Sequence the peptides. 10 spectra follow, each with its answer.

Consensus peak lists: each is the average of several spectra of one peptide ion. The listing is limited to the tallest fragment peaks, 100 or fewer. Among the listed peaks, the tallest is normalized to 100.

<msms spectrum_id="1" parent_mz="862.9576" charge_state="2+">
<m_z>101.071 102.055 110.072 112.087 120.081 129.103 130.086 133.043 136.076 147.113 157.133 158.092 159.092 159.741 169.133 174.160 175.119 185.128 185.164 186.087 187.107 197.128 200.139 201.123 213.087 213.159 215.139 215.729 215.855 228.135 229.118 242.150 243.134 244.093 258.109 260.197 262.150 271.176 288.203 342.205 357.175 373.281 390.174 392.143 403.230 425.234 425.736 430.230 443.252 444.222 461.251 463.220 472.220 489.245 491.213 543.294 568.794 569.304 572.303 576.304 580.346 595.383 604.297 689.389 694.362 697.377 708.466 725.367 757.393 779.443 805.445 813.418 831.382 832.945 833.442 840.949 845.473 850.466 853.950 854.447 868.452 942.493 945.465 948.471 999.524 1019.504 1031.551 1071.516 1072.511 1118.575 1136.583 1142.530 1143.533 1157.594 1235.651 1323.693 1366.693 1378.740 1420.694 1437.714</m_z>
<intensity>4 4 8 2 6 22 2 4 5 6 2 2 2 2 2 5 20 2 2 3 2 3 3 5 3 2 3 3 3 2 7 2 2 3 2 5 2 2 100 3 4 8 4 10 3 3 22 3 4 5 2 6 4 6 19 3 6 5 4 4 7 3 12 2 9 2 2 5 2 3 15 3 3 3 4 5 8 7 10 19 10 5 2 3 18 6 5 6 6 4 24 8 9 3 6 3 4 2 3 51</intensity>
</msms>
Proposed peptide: DLITFVADRPGHDLR, almost certain
Peak labels: 175.119 y_1 | 288.203 y_2 | 403.230 y_3 | 694.362 y_6 | 850.466 y_7 | 425.736 y_7^2 | 805.445 y_14^2 | 229.118 b_2 | 342.205 b_3 | 443.252 b_4 | 689.389 b_6 | 1031.551 b_9 | 1437.714 b_13 | 158.092 y_1-NH3 | 271.176 y_2-NH3 | 833.442 y_7-NH3 | 948.471 y_8-NH3 | 1019.504 y_9-NH3 | 1118.575 y_10-NH3 | 1366.693 y_12-NH3 | 572.303 b_5-H2O | 1420.694 b_13-NH3 | 201.123 a_2 | 853.950 parent-H2O^2 | 854.447 parent-NH3^2 | 197.128 int. IT-H2O | 215.139 int. IT | 110.072 Imm-H | 112.087 Imm-R-NH3 | 120.081 Imm-F

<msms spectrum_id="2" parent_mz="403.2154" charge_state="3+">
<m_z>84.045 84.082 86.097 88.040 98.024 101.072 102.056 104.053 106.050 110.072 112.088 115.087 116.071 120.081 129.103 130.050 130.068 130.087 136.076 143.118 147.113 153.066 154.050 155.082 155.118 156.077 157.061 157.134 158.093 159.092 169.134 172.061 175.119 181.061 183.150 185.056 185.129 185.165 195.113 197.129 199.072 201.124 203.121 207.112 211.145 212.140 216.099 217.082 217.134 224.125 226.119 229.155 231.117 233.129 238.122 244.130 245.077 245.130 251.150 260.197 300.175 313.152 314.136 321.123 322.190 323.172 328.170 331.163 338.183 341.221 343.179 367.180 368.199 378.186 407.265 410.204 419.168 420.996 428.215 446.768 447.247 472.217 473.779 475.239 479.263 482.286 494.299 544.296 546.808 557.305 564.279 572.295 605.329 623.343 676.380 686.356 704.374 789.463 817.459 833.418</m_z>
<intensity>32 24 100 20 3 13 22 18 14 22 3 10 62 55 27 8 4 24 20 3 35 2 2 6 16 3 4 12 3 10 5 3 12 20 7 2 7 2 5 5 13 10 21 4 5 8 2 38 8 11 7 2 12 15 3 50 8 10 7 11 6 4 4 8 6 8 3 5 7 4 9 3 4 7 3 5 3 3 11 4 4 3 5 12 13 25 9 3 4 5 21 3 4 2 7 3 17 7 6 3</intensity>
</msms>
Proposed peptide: DEARLESFIK, almost certain
Peak labels: 147.113 y_1 | 260.197 y_2 | 407.265 y_3 | 494.299 y_4 | 623.343 y_5 | 446.768 y_7^2 | 482.286 y_8^2 | 546.808 y_9^2 | 245.077 b_2 | 472.217 b_4 | 129.103 y_1-H2O | 130.087 y_1-NH3 | 605.329 y_5-H2O | 88.040 a_1 | 217.082 a_2 | 84.045 Imm-E-H2O | 84.082 Imm-K-NH3 | 86.097 Imm-L/I | 102.056 Imm-E | 112.088 Imm-R-NH3 | 120.081 Imm-F

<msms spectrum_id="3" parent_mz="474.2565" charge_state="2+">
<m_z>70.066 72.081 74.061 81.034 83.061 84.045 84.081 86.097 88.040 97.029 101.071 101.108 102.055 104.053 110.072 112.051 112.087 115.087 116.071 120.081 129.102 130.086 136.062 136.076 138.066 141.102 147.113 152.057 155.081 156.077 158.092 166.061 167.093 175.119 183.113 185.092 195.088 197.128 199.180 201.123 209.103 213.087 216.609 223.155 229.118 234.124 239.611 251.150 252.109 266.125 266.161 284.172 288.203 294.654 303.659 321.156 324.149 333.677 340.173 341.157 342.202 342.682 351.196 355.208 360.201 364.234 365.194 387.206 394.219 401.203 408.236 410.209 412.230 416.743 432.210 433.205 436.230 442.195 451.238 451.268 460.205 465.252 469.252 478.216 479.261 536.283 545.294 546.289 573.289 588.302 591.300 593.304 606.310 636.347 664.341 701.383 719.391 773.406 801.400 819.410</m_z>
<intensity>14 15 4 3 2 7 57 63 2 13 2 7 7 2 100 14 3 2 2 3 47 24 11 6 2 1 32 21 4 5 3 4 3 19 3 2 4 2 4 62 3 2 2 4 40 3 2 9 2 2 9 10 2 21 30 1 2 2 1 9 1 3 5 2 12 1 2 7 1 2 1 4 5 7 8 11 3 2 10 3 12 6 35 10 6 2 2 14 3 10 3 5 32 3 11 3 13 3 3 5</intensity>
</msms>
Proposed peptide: DLLHGGAHK, almost certain
Peak labels: 147.113 y_1 | 284.172 y_2 | 355.208 y_3 | 412.230 y_4 | 469.252 y_5 | 606.310 y_6 | 303.659 y_6^2 | 719.391 y_7 | 360.201 y_7^2 | 416.743 y_8^2 | 229.118 b_2 | 342.202 b_3 | 479.261 b_4 | 536.283 b_5 | 593.304 b_6 | 664.341 b_7 | 801.400 b_8 | 401.203 b_8^2 | 129.102 y_1-H2O | 130.086 y_1-NH3 | 266.161 y_2-H2O | 394.219 y_4-H2O | 88.040 a_1 | 201.123 a_2 | 451.268 a_4 | 636.347 a_7 | 773.406 a_8 | 465.252 parent-H2O^2 | 167.093 int. HG-CO | 195.088 int. HG | 209.103 int. AH | 223.155 int. LH-CO | 251.150 int. LH | 252.109 int. HGG | 266.125 int. GAH | 364.234 int. LLH | 365.194 int. LHGG | 84.081 Imm-K-NH3 | 86.097 Imm-L/I | 101.108 Imm-K | 110.072 Imm-H

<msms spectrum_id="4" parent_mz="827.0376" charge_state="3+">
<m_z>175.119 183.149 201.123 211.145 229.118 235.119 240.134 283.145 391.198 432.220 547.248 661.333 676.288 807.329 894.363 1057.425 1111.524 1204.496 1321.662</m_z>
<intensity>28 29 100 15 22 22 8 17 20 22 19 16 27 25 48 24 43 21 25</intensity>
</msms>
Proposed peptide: DIENWPHINGVFYSMEDQER, highly likely
Peak labels: 175.119 y_1 | 432.220 y_3 | 547.248 y_4 | 676.288 y_5 | 807.329 y_6 | 894.363 y_7 | 1057.425 y_8 | 1204.496 y_9 | 229.118 b_2 | 201.123 a_2 | 235.119 int. PH

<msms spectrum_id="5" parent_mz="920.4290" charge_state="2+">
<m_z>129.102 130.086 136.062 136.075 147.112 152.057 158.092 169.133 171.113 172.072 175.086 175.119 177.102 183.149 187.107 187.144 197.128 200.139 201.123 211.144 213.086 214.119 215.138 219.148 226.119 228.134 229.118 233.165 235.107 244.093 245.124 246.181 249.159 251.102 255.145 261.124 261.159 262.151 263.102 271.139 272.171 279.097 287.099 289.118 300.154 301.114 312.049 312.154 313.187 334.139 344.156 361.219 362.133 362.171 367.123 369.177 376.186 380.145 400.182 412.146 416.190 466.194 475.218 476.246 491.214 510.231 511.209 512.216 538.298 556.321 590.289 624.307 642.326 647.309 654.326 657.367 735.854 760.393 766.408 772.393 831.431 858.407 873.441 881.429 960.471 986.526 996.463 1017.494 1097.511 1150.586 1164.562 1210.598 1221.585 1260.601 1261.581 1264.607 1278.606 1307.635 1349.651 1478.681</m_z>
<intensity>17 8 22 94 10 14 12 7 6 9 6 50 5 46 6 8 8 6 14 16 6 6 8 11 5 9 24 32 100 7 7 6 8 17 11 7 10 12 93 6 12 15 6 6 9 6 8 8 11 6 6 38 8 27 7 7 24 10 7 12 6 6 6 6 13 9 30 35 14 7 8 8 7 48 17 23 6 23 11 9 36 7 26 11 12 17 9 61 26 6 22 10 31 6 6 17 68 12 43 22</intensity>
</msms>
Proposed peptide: DFVEAGGFGEALGNDVSR, almost certain
Peak labels: 175.119 y_1 | 262.151 y_2 | 361.219 y_3 | 476.246 y_4 | 590.289 y_5 | 647.309 y_6 | 760.393 y_7 | 831.431 y_8 | 960.471 y_9 | 1017.494 y_10 | 1164.562 y_11 | 1221.585 y_12 | 1278.606 y_13 | 1349.651 y_14 | 1478.681 y_15 | 263.102 b_2 | 362.171 b_3 | 491.214 b_4 | 158.092 y_1-NH3 | 245.124 y_2-NH3 | 1260.601 y_13-H2O | 1261.581 y_13-NH3 | 344.156 b_3-H2O | 235.107 a_2 | 171.113 int. LG | 172.072 int. GN | 187.107 int. VS | 201.123 int. VE-CO | 229.118 int. VE | 287.099 int. GND | 300.154 int. VEA | 334.139 int. FGE | 376.186 int. FVE | 400.182 int. LGND

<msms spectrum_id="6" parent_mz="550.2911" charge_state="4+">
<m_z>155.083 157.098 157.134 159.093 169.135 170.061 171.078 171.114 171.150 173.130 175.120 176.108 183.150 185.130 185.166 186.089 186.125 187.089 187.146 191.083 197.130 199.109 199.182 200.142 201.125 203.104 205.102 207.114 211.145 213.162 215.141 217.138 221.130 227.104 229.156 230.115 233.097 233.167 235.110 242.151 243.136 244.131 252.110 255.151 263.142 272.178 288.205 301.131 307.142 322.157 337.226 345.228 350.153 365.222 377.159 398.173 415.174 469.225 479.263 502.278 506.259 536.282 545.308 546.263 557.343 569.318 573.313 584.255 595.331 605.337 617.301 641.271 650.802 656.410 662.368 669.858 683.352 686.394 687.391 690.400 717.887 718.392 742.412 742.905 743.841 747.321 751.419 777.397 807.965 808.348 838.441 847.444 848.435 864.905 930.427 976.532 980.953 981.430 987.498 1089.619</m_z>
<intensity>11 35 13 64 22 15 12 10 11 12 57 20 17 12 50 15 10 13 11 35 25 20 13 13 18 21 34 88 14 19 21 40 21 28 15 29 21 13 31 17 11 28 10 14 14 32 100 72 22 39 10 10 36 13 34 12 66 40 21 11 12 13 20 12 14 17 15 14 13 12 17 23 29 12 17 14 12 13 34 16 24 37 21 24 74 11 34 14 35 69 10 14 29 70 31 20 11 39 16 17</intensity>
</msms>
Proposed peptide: AYYWIQANVLKADKMDLR, almost certain
Peak labels: 175.120 y_1 | 288.205 y_2 | 662.368 y_5 | 777.397 y_6 | 848.435 y_7 | 976.532 y_8 | 1089.619 y_9 | 545.308 y_9^2 | 687.391 y_12^2 | 751.419 y_13^2 | 807.965 y_14^2 | 235.110 b_2 | 398.173 b_3 | 584.255 b_4 | 742.412 y_13-H2O^2 | 742.905 y_13-NH3^2 | 207.114 a_2 | 159.093 Imm-W

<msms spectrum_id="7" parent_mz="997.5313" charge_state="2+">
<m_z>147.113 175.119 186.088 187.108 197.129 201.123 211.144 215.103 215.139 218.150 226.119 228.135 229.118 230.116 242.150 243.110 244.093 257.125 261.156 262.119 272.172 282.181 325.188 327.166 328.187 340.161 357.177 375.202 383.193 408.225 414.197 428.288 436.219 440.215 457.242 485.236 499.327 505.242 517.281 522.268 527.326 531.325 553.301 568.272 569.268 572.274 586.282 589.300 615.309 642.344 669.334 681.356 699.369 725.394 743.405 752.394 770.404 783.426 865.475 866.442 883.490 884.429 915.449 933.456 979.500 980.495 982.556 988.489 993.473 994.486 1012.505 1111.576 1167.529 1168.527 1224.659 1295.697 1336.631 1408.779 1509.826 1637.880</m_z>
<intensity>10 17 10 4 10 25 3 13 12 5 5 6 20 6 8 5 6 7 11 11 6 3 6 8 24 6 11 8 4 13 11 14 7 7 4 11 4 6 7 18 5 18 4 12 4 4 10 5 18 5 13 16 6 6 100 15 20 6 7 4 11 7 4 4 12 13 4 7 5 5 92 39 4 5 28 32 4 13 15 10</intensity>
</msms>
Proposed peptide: DLQGATLAIVPGDPDRVEK, almost certain
Peak labels: 147.113 y_1 | 531.325 y_4 | 743.405 y_6 | 915.449 y_8 | 1012.505 y_9 | 1111.576 y_10 | 1224.659 y_11 | 1295.697 y_12 | 1408.779 y_13 | 1509.826 y_14 | 1637.880 y_16 | 229.118 b_2 | 357.177 b_3 | 414.197 b_4 | 485.236 b_5 | 586.282 b_6 | 699.369 b_7 | 770.404 b_8 | 883.490 b_9 | 982.556 b_10 | 725.394 y_6-H2O | 994.486 y_9-H2O | 568.272 b_6-H2O | 681.356 b_7-H2O | 752.394 b_8-H2O | 865.475 b_9-H2O | 201.123 a_2 | 457.242 a_5 | 186.088 int. QG | 197.129 int. VP | 215.139 int. TL | 230.116 int. GAT | 242.150 int. LQ | 257.125 int. QGA | 569.268 b_6-H2O 13C

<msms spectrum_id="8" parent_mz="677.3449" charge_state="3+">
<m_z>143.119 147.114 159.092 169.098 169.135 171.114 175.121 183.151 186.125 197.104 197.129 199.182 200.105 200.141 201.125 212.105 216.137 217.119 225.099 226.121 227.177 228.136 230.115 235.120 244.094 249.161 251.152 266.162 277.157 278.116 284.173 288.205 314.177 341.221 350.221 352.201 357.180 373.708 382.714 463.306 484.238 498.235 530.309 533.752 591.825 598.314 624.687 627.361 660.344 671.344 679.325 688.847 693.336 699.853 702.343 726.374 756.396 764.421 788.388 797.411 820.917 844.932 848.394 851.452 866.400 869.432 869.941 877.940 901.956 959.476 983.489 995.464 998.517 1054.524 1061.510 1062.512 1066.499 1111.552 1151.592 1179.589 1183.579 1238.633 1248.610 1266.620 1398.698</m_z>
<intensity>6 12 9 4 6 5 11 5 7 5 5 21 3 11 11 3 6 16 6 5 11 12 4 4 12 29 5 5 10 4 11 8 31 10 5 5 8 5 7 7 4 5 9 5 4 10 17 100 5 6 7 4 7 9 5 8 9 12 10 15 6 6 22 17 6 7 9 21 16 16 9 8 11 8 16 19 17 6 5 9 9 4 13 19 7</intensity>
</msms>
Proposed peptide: ARGFTAEDFALSHPGGALGR, highly likely
Peak labels: 175.121 y_1 | 530.309 y_6 | 627.361 y_7 | 764.421 y_8 | 382.714 y_8^2 | 851.452 y_9 | 591.825 y_12^2 | 901.956 y_18^2 | 848.394 b_8 | 995.464 b_9 | 498.235 b_9^2 | 1066.499 b_10 | 533.752 b_10^2 | 1179.589 b_11 | 1266.620 b_12 | 702.343 b_13^2 | 1248.610 b_12-H2O | 693.336 b_13-H2O^2 | 1151.592 a_11 | 1238.633 a_12 | 671.344 parent-H2O^3 | 212.105 int. PGG

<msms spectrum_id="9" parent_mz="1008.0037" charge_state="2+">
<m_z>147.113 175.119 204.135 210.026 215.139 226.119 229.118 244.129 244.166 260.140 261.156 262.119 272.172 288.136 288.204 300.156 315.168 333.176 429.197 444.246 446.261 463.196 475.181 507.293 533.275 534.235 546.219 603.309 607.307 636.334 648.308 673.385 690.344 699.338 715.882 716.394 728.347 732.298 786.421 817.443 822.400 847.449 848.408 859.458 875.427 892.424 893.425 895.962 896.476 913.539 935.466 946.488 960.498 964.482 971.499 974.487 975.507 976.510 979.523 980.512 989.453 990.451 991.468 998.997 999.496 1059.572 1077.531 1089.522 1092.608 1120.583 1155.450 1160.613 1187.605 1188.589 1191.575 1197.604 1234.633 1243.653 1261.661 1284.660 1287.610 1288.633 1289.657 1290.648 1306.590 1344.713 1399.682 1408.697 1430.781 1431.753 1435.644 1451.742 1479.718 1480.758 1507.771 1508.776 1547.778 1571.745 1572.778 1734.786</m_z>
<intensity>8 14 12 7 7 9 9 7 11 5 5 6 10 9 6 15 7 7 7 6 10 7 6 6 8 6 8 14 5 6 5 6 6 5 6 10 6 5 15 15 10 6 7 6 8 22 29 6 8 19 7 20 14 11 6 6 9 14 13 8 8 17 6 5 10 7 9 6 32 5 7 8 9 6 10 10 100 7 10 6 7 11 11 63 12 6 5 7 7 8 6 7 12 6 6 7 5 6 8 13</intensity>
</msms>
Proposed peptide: DKSLYM(+15.99)TTVTADNILEGK, almost certain
Peak labels: 147.113 y_1 | 204.135 y_2 | 333.176 y_3 | 446.261 y_4 | 673.385 y_6 | 859.458 y_8 | 960.498 y_9 | 1059.572 y_10 | 1160.613 y_11 | 1261.661 y_12 | 1408.697 y_13 | 1571.745 y_14 | 244.129 b_2 | 444.246 b_4 | 607.307 b_5 | 315.168 y_3-H2O | 1243.653 y_12-H2O | 1344.713 y_13-CH4SO | 1507.771 y_14-CH4SO | 226.119 b_2-H2O | 690.344 b_6-CH4SO | 998.997 parent-H2O^2 | 999.496 parent-NH3^2 | 1508.776 y_14-CH4SO 13C

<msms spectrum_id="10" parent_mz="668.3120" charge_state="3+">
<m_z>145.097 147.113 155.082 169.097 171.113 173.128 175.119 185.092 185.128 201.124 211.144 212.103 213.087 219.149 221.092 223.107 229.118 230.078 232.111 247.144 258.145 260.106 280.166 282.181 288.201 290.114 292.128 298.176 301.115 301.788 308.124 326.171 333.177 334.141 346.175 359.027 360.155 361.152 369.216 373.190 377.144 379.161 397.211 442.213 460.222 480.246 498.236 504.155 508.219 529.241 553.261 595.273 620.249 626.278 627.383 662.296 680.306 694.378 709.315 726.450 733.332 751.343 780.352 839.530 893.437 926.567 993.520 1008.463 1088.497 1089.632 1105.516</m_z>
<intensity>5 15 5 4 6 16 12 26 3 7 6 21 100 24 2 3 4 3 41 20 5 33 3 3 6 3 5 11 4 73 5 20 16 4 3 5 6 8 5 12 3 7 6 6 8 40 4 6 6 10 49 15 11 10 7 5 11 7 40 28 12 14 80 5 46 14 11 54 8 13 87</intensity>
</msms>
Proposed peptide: C(+57.02)VLSYGAFPDIANDFGEK, almost certain
Peak labels: 147.113 y_1 | 333.177 y_3 | 480.246 y_4 | 595.273 y_5 | 709.315 y_6 | 780.352 y_7 | 893.437 y_8 | 1008.463 y_9 | 1105.516 y_10 | 553.261 y_10^2 | 260.106 b_2 | 373.190 b_3 | 460.222 b_4 | 680.306 b_6 | 751.343 b_7 | 258.145 y_2-H2O | 1088.497 y_10-NH3 | 442.213 b_4-H2O | 733.332 b_7-H2O | 232.111 a_2 | 173.128 int. LS-CO | 185.092 int. PD-CO | 185.128 int. IA | 201.124 int. LS | 213.087 int. PD | 221.092 int. YG | 229.118 int. DI | 230.078 int. ND | 290.114 int. SYG-H2O | 292.128 int. YGA | 301.115 int. AND | 308.124 int. SYG | 326.171 int. PDI | 334.141 int. FGE | 360.155 int. FPD | 377.144 int. NDF | 379.161 int. SYGA | 397.211 int. PDIA | 626.278 int. PDIAND

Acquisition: The sample was obtained from Escherichia coli. Precursors were fragmented using HCD.